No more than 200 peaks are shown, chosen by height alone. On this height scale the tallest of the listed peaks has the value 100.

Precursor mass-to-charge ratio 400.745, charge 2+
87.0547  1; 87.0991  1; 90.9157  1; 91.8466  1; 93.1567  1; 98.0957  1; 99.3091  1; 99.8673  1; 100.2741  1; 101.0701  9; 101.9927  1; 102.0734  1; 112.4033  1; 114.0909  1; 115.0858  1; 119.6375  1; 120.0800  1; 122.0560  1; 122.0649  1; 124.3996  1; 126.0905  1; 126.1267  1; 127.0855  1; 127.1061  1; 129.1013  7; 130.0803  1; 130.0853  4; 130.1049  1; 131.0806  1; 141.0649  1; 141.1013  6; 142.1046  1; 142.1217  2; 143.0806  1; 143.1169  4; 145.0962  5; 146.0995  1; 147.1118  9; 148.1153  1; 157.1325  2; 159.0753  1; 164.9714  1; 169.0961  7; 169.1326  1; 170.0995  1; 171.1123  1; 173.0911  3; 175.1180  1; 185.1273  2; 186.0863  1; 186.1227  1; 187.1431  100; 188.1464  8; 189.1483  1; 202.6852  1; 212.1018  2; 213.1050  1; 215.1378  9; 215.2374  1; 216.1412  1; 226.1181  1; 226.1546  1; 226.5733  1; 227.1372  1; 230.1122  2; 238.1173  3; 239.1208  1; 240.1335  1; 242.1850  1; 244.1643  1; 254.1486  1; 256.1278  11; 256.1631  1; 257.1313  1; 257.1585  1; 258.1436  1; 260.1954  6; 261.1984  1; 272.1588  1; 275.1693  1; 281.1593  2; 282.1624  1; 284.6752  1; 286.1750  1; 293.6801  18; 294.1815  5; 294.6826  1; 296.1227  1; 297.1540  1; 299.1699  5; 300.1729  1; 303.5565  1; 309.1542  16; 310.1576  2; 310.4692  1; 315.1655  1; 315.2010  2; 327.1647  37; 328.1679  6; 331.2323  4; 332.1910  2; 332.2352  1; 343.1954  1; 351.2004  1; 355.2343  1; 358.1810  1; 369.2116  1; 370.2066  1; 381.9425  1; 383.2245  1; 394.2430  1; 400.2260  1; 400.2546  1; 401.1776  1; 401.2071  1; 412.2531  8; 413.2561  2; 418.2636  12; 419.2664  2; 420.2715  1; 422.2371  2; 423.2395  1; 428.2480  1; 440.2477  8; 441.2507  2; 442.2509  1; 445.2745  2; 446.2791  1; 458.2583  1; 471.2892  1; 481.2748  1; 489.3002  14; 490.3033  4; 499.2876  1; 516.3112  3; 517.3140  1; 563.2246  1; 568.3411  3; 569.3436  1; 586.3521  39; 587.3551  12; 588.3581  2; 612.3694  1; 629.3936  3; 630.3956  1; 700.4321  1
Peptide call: TLPASAIK
Confidence in the match: near certain
Modifications: none
Formula: C36H65N9O11
Monoisotopic mass: 799.4804 Da
Bonds covered: 6 of 7
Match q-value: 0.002
Source protein: Uncharacterized protein (Fjoh_0752, A5FLY0)
Location: 186-193
Taxon: Flavobacterium johnsoniae
Precursor neutral mass: 799.475 Da
Ions assigned: 147.1118 -> y(1), 260.1954 -> y(2), 331.2323 -> y(3), 418.2636 -> y(4), 489.3002 -> y(5), 586.3521 -> y(6), 293.6801 -> y(6)++, 215.1378 -> b(2), 383.2245 -> b(4), 129.1013 -> y(1)-H2O, 130.0853 -> y(1)-NH3, 242.1850 -> y(2)-H2O, 400.2546 -> y(4)-H2O, 471.2892 -> y(5)-H2O, 568.3411 -> y(6)-H2O, 284.6752 -> y(6)-H2O++, 187.1431 -> a(2), 355.2343 -> a(4), 131.0806 -> internal-AS-CO, 141.0649 -> internal-AS-H2O, 141.1013 -> internal-PA-CO, 157.1325 -> internal-AI-CO, 159.0753 -> internal-AS, 169.0961 -> internal-PA, 185.1273 -> internal-AI, 212.1018 -> internal-ASA-H2O, 230.1122 -> internal-ASA, 238.1173 -> internal-PAS-H2O, 254.1486 -> internal-SAI-H2O, 256.1278 -> internal-PAS, 272.1588 -> internal-SAI, 327.1647 -> internal-PASA, 343.1954 -> internal-ASAI, 369.2116 -> internal-LPAS, 440.2477 -> internal-PASAI, 130.1049 -> y(1)-H2O iso1, 142.1046 -> internal-PA-CO iso1, 148.1153 -> y(1) iso1, 170.0995 -> internal-PA iso1, 188.1464 -> a(2) iso1, 189.1483 -> a(2) iso2, 213.1050 -> internal-ASA-H2O iso1, 216.1412 -> b(2) iso1, 239.1208 -> internal-PAS-H2O iso1, 257.1313 -> internal-PAS iso1, 261.1984 -> y(2) iso1, 294.1815 -> y(6)++ iso1, 294.6826 -> y(6)++ iso2, 328.1679 -> internal-PASA iso1, 332.2352 -> y(3) iso1, 419.2664 -> y(4) iso1, 420.2715 -> y(4) iso2, 441.2507 -> internal-PASAI iso1, 442.2509 -> internal-PASAI iso2, 490.3033 -> y(5) iso1, 569.3436 -> y(6)-H2O iso1, 587.3551 -> y(6) iso1, 588.3581 -> y(6) iso2
Likely co-fragmented peptide: TALALGQK/2 at m/z 401.24, with 173.0911 -> b(2), 275.1693 -> y(2), 286.1750 -> b(3), 332.1910 -> y(3), 445.2745 -> y(4), 516.3112 -> y(5), 629.3936 -> y(6), 700.4321 -> y(7)

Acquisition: Sample: Flavobacterium johnsoniae UW101. Sample details: strain: UW101; material: soluble fraction; extract: SDS-PAGE gel bands, trypsin digest. The protease here was trypsin. Instrument: Orbitrap Fusion Lumos.